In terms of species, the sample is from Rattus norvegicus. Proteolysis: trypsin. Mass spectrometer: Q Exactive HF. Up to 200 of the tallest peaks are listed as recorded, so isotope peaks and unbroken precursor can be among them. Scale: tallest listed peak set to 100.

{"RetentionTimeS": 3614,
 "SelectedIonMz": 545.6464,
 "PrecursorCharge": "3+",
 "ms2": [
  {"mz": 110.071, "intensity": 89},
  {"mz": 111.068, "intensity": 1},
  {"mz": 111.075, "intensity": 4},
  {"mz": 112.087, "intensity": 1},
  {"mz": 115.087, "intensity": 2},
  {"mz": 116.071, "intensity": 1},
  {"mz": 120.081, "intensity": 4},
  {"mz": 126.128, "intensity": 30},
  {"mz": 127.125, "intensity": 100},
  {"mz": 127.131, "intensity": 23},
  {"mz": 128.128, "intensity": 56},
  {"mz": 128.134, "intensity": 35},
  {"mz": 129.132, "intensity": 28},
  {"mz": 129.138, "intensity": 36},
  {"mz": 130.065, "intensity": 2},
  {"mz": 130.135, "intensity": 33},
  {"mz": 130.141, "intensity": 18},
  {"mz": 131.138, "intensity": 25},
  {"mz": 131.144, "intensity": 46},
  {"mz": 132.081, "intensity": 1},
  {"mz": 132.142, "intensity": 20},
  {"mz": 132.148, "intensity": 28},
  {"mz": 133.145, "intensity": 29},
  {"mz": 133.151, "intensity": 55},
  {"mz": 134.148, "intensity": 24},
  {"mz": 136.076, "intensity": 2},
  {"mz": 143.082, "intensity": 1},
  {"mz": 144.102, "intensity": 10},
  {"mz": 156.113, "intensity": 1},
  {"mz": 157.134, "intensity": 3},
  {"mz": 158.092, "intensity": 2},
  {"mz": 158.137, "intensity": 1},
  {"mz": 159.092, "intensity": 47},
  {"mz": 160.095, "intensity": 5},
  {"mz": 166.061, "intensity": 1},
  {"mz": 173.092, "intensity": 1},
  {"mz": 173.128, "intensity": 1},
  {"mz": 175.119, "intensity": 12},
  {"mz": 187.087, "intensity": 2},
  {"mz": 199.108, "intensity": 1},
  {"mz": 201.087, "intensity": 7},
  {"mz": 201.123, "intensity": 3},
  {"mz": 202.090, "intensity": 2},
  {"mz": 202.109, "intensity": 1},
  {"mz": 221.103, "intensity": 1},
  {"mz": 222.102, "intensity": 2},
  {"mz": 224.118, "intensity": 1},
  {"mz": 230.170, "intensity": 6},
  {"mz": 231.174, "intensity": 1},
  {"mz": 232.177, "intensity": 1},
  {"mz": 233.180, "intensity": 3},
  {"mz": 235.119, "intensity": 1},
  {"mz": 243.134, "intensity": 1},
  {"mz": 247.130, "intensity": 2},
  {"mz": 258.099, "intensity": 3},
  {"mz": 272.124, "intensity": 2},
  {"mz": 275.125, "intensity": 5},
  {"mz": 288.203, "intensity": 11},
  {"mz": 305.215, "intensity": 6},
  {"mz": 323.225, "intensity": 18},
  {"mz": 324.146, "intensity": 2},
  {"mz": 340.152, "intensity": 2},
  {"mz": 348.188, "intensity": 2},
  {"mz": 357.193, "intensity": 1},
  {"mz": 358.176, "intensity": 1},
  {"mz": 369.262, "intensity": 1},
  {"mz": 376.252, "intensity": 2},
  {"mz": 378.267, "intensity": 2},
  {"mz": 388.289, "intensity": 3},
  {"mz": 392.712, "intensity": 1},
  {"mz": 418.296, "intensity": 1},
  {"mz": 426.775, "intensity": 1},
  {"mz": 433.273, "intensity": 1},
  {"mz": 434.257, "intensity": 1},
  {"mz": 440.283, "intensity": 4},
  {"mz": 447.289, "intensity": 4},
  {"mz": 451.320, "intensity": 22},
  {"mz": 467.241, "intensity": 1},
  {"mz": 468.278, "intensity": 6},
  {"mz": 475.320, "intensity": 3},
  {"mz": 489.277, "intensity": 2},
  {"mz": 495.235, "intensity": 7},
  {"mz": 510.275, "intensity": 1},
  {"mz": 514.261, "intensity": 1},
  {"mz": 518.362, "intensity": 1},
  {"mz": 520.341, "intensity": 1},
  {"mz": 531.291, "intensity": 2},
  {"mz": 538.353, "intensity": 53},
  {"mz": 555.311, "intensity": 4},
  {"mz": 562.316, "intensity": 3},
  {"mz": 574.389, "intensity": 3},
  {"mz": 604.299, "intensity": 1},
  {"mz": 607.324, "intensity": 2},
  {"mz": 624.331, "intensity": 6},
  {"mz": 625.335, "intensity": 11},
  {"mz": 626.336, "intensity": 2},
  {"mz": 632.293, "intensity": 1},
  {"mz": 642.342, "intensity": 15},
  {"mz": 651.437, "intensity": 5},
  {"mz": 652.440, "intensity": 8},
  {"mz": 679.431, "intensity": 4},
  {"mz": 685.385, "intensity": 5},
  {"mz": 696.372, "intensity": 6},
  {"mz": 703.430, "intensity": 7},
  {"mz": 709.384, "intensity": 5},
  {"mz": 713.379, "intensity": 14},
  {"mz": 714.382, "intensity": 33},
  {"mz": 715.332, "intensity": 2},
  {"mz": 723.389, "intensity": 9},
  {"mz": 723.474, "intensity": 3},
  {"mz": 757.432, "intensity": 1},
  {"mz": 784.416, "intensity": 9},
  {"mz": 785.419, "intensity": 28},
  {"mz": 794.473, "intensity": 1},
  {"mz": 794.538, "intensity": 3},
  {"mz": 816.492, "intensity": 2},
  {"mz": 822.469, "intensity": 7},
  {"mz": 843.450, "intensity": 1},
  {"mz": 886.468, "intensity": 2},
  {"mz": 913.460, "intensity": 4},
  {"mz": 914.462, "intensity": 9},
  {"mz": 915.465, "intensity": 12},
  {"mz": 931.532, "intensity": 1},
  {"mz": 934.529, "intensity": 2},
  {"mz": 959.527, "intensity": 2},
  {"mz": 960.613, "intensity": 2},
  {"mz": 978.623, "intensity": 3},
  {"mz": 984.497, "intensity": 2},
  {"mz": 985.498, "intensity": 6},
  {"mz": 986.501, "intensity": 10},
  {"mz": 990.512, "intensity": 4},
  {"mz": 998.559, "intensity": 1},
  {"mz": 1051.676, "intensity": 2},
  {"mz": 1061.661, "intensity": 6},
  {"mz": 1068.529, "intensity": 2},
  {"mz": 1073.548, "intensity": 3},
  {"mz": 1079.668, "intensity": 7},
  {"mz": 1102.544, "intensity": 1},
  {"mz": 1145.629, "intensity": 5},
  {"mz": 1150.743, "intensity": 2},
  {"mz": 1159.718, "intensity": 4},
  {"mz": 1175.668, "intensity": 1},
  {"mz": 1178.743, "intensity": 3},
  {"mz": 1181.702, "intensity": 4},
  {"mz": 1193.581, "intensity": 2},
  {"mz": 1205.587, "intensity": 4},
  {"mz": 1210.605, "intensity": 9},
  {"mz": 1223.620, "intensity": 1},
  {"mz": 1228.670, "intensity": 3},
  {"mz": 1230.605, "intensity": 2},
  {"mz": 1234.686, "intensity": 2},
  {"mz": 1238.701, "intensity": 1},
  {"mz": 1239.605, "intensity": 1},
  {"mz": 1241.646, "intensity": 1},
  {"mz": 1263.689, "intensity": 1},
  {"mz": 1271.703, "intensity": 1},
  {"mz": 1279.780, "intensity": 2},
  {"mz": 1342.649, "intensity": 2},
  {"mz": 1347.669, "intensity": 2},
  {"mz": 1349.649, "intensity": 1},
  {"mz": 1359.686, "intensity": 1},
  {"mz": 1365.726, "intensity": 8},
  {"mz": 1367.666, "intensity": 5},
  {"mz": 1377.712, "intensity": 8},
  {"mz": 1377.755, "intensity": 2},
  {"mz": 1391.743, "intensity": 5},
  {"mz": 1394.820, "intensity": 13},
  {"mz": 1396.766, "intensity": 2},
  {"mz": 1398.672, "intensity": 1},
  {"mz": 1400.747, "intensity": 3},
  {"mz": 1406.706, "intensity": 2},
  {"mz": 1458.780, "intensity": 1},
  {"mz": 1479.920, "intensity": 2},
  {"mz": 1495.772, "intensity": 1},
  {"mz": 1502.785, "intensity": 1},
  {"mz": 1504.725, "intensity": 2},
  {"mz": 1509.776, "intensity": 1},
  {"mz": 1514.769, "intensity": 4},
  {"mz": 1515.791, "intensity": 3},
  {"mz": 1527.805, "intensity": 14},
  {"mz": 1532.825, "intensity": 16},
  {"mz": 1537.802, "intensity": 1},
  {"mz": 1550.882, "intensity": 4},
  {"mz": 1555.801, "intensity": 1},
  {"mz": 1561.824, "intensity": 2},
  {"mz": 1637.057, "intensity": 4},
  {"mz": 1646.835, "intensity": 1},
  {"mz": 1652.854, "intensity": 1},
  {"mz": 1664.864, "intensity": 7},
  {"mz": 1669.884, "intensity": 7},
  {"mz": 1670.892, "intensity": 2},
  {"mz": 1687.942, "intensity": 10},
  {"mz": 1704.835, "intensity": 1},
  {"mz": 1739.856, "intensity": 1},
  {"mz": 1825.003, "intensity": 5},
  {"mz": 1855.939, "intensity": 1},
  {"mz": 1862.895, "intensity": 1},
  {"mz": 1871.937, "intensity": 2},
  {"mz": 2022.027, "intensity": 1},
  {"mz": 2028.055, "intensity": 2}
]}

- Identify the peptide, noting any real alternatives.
  (tmtpro)-YSSAAEAISK(tmtpro)
Probability: 0.99
Also possible: none close

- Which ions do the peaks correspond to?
  127.125: reporter; 128.128: reporter; 133.151: reporter; 538.353: y2; 131.144: reporter; 129.138: reporter; 128.134: reporter; 130.135: reporter; 126.128: reporter; 133.145: reporter; 132.148: reporter; 129.132: reporter; 131.138: reporter; 134.148: reporter; 127.131: reporter; 451.320: y1; 132.142: reporter; 130.141: reporter; 642.342: b3; 713.379: b4; 784.416: b5; 305.215: cleaved tag; 468.278: b1; 624.331: b3-H2O; 651.437: y3; 685.385: a4; 440.283: a1; 913.460: b6; 555.311: b2; 136.076: immonium Y; 984.497: b7; 520.341: y2-H2O